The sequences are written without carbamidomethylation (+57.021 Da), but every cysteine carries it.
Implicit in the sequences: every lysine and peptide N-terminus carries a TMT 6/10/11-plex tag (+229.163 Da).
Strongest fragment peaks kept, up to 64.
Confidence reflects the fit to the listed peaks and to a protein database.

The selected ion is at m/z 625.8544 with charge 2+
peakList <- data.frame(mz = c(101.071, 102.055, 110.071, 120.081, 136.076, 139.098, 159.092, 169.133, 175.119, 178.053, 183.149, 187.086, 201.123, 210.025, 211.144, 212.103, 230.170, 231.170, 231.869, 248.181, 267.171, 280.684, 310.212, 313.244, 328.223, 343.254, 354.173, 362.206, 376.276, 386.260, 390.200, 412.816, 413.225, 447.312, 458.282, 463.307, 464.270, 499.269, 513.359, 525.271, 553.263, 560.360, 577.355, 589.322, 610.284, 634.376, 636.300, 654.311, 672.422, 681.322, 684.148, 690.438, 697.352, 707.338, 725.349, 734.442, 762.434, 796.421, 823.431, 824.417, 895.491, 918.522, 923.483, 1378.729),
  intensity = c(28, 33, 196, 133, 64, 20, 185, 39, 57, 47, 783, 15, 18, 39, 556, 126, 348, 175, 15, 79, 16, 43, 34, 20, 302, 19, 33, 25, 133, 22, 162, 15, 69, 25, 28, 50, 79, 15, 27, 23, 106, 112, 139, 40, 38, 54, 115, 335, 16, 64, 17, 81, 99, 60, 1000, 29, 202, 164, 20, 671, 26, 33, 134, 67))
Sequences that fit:
  CYTAVVPLV [confident]
Formula: C55[13C]4H96N11[15N]O15S | Calculated mass: 1249.6943 Da | Share of listed intensity explained: 67% | Backbone bonds with an ion: 7 of 8 | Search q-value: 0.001 | Measured neutral mass: 1249.694 Da | Stretches of unproven order: L8-V9
Marked peaks: b4 = 725.35, int(PL-CO) = 183.15, b5 = 824.42, int(PL) = 211.14, whole tag = 230.17, b3 = 654.31, y3 = 328.22, y2 = 231.17, a5 = 796.42, b1 = 390.20, b6 = 923.48, b3-H2O = 636.30, b2 = 553.26, a4 = 697.35, Y immonium = 136.08, b4-H2O = 707.34, y3-H2O = 310.21, a6 = 895.49, a1 = 362.21, a2 = 525.27

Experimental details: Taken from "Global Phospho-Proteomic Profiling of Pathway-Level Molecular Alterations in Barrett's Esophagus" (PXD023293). Organism(s): Homo sapiens. Sample details: material: esophageal biopsy; multiplexed: Barrett's esophagus, paired adjacent normal and non-Barrett's control biopsies. Proteolysis was carried out with trypsin. Which instrument? Q Exactive HF-X. Note that fragments of known charge are reported as if singly charged.